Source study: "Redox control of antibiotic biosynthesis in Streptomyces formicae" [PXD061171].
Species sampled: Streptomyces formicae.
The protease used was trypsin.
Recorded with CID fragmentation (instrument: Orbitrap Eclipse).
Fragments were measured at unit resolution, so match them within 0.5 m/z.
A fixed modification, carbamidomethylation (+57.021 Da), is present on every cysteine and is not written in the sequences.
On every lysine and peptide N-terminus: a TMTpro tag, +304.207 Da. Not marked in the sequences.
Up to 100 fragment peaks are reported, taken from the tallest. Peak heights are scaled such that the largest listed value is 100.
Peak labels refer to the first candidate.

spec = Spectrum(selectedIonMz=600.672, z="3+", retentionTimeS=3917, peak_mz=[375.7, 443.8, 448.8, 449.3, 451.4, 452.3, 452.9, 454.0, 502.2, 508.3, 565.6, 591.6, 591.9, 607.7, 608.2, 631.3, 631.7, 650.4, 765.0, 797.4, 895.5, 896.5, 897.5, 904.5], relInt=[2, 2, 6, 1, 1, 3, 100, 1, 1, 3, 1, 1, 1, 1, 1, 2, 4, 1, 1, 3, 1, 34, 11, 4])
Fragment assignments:
375.7: y4²⁺
904.5: y6 +PG
452.9: y6²⁺
797.4: b4
896.5: b5 +V
448.8: b5²⁺
897.5: b5 M+1
Assignment: SYEIVPGPSN(+0.98)K (prob. 70%)